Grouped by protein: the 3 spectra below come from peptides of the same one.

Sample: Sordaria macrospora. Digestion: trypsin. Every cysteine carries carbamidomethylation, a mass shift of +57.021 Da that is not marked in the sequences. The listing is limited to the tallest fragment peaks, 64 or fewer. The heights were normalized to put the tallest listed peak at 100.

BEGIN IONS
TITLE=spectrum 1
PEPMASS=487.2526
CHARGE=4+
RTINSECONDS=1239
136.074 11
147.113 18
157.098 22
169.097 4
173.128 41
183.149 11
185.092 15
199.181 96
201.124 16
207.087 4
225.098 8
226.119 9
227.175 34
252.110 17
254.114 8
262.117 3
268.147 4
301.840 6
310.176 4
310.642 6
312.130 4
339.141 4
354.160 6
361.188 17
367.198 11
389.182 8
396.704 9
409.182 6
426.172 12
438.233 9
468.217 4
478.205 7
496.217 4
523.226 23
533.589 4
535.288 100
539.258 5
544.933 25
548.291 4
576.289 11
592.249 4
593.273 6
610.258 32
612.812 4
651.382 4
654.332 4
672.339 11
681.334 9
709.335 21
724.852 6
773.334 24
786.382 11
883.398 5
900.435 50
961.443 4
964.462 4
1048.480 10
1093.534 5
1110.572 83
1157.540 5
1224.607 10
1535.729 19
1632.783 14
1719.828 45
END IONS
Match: ILSPSSHNPINNHPAGYK (prob. 99%)
Marked peaks:
- 147.113: y1
- 310.176: y2
- 367.198: y3
- 438.233: y4
- 535.288: y5
- 268.147: y5^2
- 672.339: y6
- 786.382: y7
- 900.435: y8
- 1110.572: y10
- 1224.607: y11
- 612.812: y11^2
- 681.334: y12^2
- 724.852: y13^2
- 1535.729: y14
- 1632.783: y15
- 544.933: y15^3
- 1719.828: y16
- 227.175: b2
- 883.398: y8-NH3
- 1093.534: y10-NH3
- 199.181: a2
- 157.098: int. SP-CO
- 169.097: int. PA
- 173.128: int. LS-CO
- 185.092: int. SP
- 201.124: int. LS
- 207.087: int. SH-H2O
- 225.098: int. SH
- 226.119: int. PAG
- 252.110: int. HN
- 312.130: int. SSH
- 339.141: int. SHN
- 389.182: int. PAGY
- 409.182: int. PSSH
- 426.172: int. SSHN
- 523.226: int. PSSHN
- 576.289: int. PINNH
- 136.074: Y immonium

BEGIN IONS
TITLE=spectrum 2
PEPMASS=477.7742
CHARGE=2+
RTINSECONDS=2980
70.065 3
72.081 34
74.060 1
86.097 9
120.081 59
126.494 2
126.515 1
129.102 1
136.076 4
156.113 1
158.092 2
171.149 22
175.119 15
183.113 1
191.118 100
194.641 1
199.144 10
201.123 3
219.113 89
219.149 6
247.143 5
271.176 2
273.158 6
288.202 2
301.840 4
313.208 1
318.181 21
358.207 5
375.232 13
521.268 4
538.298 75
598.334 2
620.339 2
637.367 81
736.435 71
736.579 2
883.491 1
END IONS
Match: AFVVYSLR (prob. 99%)
Marked peaks:
- 175.119: y1
- 288.202: y2
- 375.232: y3
- 538.298: y4
- 637.367: y5
- 736.435: y6
- 219.113: b2
- 318.181: b3
- 158.092: y1-NH3
- 271.176: y2-NH3
- 358.207: y3-NH3
- 521.268: y4-NH3
- 620.339: y5-NH3
- 191.118: a2
- 171.149: int. VV-CO
- 183.113: int. SL-H2O
- 199.144: int. VV
- 201.123: int. SL
- 219.149: int. FV-CO
- 247.143: int. FV
- 72.081: V immonium
- 86.097: L/I immonium
- 120.081: F immonium
- 136.076: Y immonium

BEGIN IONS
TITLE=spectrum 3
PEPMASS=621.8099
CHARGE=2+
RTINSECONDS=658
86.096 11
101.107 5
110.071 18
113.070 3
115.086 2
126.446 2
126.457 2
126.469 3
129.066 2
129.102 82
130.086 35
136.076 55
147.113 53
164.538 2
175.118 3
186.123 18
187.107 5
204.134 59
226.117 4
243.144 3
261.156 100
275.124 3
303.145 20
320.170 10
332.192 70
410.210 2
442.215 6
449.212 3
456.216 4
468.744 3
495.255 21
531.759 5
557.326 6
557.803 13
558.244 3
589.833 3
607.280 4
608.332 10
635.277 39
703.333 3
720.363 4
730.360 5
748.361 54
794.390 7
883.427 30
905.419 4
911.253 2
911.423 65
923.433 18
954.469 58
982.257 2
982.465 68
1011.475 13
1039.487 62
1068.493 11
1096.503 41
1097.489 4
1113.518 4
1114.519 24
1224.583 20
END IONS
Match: YREGELYAGGK (prob. 99%)
Marked peaks:
- 147.113: y1
- 204.134: y2
- 261.156: y3
- 332.192: y4
- 495.255: y5
- 608.332: y6
- 794.390: y8
- 923.433: y9
- 320.170: b2
- 449.212: b3
- 635.277: b5
- 748.361: b6
- 911.423: b7
- 456.216: b7^2
- 982.465: b8
- 1039.487: b9
- 1096.503: b10
- 129.102: y1-H2O
- 130.086: y1-NH3
- 186.123: y2-H2O
- 187.107: y2-NH3
- 243.144: y3-H2O
- 720.363: y7-NH3
- 531.759: y10-NH3^2
- 303.145: b2-NH3
- 730.360: b6-H2O
- 607.280: a5
- 883.427: a7
- 954.469: a8
- 129.066: int. AG
- 86.096: L/I immonium
- 101.107: K immonium
- 136.076: Y immonium

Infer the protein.
Amine oxidase (SMACR_08598, A0A8S8ZVK4).

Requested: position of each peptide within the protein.
AFVVYSLR (102-109), ILSPSSHNPINNHPAGYK (576-593), YREGELYAGGK (626-636).

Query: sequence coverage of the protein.
37 out of 786 residues (5%).